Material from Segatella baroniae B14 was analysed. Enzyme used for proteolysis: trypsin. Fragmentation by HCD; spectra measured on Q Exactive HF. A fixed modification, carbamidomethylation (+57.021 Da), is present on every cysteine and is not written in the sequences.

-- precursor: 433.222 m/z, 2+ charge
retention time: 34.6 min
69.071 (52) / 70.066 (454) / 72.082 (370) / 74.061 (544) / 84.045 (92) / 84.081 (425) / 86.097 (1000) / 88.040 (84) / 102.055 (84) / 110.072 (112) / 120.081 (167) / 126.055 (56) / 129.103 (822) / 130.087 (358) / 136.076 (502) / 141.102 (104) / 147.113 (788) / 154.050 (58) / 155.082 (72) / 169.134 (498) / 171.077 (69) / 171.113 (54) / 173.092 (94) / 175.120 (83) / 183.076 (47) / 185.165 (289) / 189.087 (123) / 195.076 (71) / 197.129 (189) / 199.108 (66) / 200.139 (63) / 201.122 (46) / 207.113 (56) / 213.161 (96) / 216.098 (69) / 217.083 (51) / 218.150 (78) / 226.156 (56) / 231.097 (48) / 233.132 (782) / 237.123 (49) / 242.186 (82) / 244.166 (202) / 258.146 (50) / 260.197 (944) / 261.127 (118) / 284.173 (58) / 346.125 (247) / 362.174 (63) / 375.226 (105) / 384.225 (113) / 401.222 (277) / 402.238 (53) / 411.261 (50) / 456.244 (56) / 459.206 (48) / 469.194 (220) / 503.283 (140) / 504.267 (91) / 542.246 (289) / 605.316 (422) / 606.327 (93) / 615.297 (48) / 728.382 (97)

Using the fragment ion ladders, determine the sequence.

The precursor ion (m/z 433.222, charge 2+) has a neutral mass of 864.429 Da.

y-ion series, C-terminus onward, starting at 19.018 (water plus a proton):
y1 147.113: +128.095 = K
y2 260.197: +113.084 = L/I
y3 375.226: +115.029 = D
y4 504.267: +129.041 = E
y5 605.316: +101.049 = T
Last y ion to whole peptide (MH+): 260.12 = maybe L/I + M(+15.99), or P + Y; order not shown

b-ion series, N-terminus onward, starting at 1.007 (a proton):
b2 261.127: +260.120 = maybe L/I + M(+15.99), or P + Y; order not shown
b3 362.174: +101.047 = T

Result: <260.120>TEDLK, incomplete where a mass is shown. Mass does not tell L from I, so L stands for either.

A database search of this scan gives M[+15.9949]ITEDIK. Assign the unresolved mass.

- M[+15.9949]I: calculated 260.119, observed 260.120
Its calculated mass is 864.426 Da, and the precursor gives 864.429.

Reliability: 99%
Labelled peaks: {"y(1)": 147.113, "y(2)": 260.197, "y(3)": 375.226, "y(4)": 504.267, "y(5)": 605.316, "b(2)": 261.127, "b(3)": 362.174, "y(1)-H2O": 129.103, "y(1)-NH3": 130.087, "y(2)-H2O": 242.186, "b(2)-CH4SO": 197.129, "b(5)-CH4SO": 542.246, "a(2)": 233.132, "p-CH4SO(2+)": 401.222, "int TED": 346.125, "int ITED": 459.206, "immonium T": 74.061, "immonium E-H2O": 84.045, "immonium K-NH3": 84.081, "immonium L/I": 86.097, "immonium D": 88.040, "immonium E": 102.055}